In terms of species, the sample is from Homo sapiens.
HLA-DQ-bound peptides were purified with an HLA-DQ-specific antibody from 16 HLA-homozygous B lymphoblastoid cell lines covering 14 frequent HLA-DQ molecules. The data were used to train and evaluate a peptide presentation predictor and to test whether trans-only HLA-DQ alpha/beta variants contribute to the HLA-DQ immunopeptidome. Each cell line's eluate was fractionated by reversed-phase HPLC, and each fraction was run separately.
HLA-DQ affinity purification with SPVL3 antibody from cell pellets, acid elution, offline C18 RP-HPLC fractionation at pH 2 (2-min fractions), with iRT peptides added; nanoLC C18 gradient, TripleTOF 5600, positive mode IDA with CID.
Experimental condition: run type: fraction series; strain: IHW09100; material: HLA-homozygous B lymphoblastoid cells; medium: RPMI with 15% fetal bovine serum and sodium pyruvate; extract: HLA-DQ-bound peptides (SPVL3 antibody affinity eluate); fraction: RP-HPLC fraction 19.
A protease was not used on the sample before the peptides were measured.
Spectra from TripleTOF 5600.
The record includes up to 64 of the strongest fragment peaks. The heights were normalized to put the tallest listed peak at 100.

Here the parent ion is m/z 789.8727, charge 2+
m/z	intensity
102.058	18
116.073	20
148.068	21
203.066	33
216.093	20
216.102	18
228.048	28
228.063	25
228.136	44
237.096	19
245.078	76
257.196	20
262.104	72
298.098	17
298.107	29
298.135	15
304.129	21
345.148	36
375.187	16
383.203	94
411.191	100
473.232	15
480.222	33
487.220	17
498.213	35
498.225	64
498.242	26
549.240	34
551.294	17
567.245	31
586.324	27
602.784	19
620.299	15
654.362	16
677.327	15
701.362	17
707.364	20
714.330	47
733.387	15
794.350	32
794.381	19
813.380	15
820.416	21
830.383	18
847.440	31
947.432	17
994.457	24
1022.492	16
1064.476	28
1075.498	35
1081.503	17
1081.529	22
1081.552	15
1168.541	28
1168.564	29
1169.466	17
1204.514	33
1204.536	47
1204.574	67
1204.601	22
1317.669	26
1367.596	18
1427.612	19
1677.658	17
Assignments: 262.104 (y2), 375.187 (y3), 847.440 (y7), 994.457 (y8), 1081.503 (y9), 1168.541 (y10), 298.107 (b3), 411.191 (b4), 498.225 (b5), 947.432 (b9), 1075.498 (b10), 1204.536 (b11), 602.784 (b11^2+), 1317.669 (b12), 245.078 (y2-NH3), 487.220 (y4-NH3), 830.383 (y7-NH3), 1064.476 (y9-NH3), 480.222 (b5-H2O), 567.245 (b6-H2O), 714.330 (b7-H2O), 707.364 (b13-H2O^2+), 216.102 (int SQ), 228.136 (int LN), 473.232 (int KSQE), 102.058 (Imm-E)
Peptide call: [-17.0265]-QADLSSFKSQELNE (0.99)
Modified residues: cyclisation to pyroglutamate on the N-terminus; Chemical formula: C67H103N17O27; Monoisotopic mass: 1577.7209 Da; Error: +6.3 ppm; Protein match: Low affinity immunoglobulin epsilon Fc receptor (FCER2, P06734); Residues: 117-130; Taxon: Homo sapiens